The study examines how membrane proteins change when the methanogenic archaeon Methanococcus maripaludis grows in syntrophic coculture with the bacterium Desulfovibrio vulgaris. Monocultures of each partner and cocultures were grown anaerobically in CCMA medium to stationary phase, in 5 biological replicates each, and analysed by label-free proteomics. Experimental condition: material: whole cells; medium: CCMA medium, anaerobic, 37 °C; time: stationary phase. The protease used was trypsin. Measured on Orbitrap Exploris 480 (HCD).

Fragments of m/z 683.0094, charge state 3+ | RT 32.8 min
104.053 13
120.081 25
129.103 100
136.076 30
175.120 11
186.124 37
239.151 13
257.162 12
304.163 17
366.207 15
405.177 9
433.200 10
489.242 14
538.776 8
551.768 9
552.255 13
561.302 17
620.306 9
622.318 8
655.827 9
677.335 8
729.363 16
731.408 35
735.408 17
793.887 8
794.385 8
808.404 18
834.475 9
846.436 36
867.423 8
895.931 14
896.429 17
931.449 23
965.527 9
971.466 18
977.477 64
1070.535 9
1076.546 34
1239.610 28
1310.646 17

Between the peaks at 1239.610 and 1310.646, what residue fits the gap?
The difference is 71.036, which corresponds to alanine (A), residue mass 71.037.

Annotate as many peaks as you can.
175.120  y1
304.163  y2
561.302  y4
731.408  y6
366.207  y6 2+
846.436  y7
977.477  y8
489.242  y8 2+
1076.546  y9
538.776  y9 2+
1239.610  y10
620.306  y10 2+
1310.646  y11
655.827  y11 2+
729.363  y12 2+
793.887  y13 2+
867.423  y14 2+
895.931  y15 2+
931.449  y16 2+
186.124  b2
257.162  b3
808.404  b8
971.466  b9
1070.535  b10
239.151  b3-H2O
677.335  parent-NH3 3+
405.177  internal-AGFE
104.053  imm M
120.081  imm F
136.076  imm Y
794.385  y13 2+ isotope
896.429  y15 2+ isotope

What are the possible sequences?
1. GKAGFEFAYVMDGLKEER - confident, 99%

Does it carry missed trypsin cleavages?
After K2 and K15; 2 in total.